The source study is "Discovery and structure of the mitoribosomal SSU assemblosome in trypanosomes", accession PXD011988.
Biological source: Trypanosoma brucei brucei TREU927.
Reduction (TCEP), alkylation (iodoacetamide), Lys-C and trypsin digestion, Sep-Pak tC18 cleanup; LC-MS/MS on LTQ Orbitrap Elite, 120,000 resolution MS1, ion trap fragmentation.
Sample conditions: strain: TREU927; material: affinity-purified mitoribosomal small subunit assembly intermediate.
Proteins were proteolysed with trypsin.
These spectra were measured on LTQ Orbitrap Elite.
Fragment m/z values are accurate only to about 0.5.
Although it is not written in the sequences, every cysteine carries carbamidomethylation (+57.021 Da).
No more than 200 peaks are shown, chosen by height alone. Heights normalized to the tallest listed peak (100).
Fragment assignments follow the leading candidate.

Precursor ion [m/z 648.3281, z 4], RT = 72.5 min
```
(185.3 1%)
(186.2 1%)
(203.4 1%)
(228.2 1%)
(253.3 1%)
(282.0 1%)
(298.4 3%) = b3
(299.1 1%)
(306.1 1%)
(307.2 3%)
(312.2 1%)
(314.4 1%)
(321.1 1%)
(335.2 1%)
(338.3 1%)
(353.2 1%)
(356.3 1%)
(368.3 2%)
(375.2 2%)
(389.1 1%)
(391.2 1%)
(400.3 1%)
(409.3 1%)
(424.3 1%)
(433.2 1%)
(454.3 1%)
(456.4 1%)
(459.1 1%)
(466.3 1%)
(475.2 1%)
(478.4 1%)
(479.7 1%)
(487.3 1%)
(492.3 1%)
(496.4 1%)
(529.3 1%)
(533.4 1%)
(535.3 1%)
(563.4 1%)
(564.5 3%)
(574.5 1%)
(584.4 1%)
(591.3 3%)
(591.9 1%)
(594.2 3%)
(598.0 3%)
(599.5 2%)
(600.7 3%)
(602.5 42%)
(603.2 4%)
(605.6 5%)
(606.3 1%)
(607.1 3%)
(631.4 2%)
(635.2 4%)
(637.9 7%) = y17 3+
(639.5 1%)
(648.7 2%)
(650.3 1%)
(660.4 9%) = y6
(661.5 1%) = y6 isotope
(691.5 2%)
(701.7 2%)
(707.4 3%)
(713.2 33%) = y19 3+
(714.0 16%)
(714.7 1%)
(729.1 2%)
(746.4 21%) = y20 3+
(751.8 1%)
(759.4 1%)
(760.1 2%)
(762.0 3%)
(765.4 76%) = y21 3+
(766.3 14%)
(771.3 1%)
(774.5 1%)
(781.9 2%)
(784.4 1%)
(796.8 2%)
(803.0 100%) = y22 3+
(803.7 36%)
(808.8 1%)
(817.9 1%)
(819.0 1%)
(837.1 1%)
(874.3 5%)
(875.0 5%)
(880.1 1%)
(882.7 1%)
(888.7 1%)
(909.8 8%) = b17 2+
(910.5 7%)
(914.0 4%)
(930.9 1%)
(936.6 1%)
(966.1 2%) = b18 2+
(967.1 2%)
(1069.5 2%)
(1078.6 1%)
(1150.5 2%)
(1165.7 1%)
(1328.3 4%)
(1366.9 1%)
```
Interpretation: ALIGVPEHISFTDLASQLPPSFGR and a calcium ion in place of two protons (+37.947 Da), position not fixed by the fragments
Assignment confidence: 40%
Other candidates: none found
Observed mass: 2589.283 Da